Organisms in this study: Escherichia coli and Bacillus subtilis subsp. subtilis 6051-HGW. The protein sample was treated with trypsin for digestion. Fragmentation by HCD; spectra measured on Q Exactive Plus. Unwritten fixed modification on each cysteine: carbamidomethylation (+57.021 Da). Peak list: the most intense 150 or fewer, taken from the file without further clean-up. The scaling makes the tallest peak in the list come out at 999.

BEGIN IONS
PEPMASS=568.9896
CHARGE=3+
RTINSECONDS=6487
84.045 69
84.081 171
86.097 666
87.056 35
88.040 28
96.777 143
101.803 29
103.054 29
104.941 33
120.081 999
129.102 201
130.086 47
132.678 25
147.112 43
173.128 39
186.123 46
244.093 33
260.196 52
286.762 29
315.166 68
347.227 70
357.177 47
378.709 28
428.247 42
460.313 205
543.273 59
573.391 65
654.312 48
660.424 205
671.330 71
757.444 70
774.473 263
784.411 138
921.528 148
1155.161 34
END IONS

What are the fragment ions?
147.11 (y(1) +K); 260.20 (y(2) +L); 347.23 (y(3) +S); 460.31 (y(4) +L); 573.39 (y(5) +I); 660.42 (y(6) +S); 774.47 (y(7) +N); 921.53 (y(8) +F); 186.12 (b(2) +GK); 315.17 (b(3) +E); 428.25 (b(4) +L); 543.27 (b(5) +D); 671.33 (b(6) +Q); 784.41 (b(7) +L); 129.10 (y(1)-H2O); 130.09 (y(1)-NH3); 757.44 (y(7)-NH3); 654.31 (b(6)-NH3); 244.09 (int. DQ); 357.18 (int. LDQ); 84.05 (E-H2O immonium); 84.08 (K-NH3 immonium); 86.10 (L/I immonium); 87.06 (N immonium); 88.04 (D immonium); 120.08 (F immonium)

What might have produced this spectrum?
GKELDQLFNSILSLK
Confidence: 0.99

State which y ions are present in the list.
y1, y2, y3, y4, y5, y6, y7 and y8.

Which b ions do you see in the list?
b2, b3, b4, b5, b6 and b7.

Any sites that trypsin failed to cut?
After K2; 1 in total.

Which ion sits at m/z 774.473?
The ion observed at m/z 774.473 is y(7). It represents the last 7 residues (NSILSLK), charge 1+.